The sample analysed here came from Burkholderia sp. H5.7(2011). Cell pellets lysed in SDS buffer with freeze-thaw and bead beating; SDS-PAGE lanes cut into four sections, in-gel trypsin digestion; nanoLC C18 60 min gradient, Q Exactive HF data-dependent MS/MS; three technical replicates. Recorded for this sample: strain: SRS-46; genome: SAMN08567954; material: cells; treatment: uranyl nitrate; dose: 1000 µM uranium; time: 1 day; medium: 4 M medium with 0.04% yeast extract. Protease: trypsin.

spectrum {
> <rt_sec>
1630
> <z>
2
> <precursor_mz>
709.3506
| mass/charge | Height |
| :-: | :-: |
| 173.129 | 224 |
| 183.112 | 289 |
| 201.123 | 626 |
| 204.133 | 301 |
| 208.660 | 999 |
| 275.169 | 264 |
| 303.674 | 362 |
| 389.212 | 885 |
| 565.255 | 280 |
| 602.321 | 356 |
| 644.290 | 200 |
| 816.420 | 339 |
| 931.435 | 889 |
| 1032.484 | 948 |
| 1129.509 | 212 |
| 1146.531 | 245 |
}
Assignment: LSANTDDVNVNAGK (confidence 99%)
Modified residues: none
Calculated mass: 1416.6845 Da
Matched intensity: 82%
Bonds covered: 9 of 13
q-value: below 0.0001
Protein match: Type IV secretion protein Rhs (WJ35_11300, A0A1B4LEJ1)
Labelled peaks: 173.129 a2 | 183.112 b2-H2O | 201.123 b2 | 204.133 y2 | 275.169 y3 | 389.212 y4 | 565.255 y11-NH3^2 | 602.321 y6 | 644.290 y13-NH3^2 | 816.420 y8 | 931.435 y9 | 1032.484 y10 | 1129.509 y11-NH3 | 1146.531 y11